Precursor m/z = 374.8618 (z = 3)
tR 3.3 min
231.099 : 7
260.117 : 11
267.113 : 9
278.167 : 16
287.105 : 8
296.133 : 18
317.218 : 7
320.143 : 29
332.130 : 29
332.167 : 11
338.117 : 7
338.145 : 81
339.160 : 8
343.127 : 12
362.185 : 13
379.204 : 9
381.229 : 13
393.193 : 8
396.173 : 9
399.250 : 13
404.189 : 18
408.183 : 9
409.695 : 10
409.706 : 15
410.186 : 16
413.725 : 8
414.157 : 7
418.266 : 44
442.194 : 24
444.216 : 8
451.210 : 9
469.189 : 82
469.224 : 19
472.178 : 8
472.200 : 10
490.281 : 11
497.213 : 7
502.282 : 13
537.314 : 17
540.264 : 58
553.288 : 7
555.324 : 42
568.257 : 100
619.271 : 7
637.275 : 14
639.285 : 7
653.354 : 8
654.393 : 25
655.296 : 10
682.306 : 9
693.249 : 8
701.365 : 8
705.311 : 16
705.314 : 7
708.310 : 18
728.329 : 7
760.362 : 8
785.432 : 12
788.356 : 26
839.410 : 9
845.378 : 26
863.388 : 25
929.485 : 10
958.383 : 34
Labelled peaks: y5++ = 278.167, internal-HTG = 296.133, y3 = 317.218, internal-AEM = 332.130, b3 = 338.145, y4 = 418.266, b4 = 469.189, internal-MVHT = 469.224, y5-H2O = 537.314, a5 = 540.264, y5 = 555.324, b5 = 568.257, y6 = 654.393, b6 = 705.314, y7 = 785.432, b7-H2O = 788.356, b8-H2O = 845.378, b8 = 863.388
Possible peptides: {"HAEMVHTGLK": "confident"}
Mods: none; Formula: C48H79N15O14S; Theoretical neutral mass: 1121.5652 Da; Matched intensity: 55%; Backbone bonds with an ion: 6 of 9; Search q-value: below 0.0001; Protein: Adenylyl cyclase-associated protein 1 (CAP1, Q01518); Position in protein: 72-81; Neutral mass: 1121.564 Da; Residues the ladder does not order: H1-E3, L9-K10

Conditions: Sample source (organism): Homo sapiens. Sample details: material: cerebral cortex; clinical group: chronic traumatic encephalopathy; extract: sarkosyl-insoluble fraction. The proteins were cleaved with trypsin. MS instrument: timsTOF Pro.